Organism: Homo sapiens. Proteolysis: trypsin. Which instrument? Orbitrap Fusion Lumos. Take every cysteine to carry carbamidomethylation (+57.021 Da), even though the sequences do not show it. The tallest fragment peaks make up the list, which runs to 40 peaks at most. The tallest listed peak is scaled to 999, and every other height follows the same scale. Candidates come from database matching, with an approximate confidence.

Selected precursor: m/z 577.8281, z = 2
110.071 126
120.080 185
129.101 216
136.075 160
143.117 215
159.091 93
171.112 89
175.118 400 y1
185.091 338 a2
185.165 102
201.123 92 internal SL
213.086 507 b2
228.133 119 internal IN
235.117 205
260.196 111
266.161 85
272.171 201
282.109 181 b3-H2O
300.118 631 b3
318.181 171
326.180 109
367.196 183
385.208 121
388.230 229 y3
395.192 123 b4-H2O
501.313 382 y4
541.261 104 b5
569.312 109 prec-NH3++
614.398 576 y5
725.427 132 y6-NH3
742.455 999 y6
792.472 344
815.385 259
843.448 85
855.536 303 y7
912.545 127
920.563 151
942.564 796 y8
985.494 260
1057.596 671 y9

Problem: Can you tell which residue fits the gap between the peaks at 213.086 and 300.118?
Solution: Observed 87.032, residue mass 87.032, matched to serine (S).

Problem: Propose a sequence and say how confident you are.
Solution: PDSLQLINVR
Confidence: confident

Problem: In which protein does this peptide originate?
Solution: Interphotoreceptor matrix proteoglycan 2 (IMPG2, Q9BZV3), residues 377 to 386.

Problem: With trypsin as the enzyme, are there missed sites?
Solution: Zero missed sites.

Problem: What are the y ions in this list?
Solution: y1, y3, y4, y5, y6, y7, y8 and y9.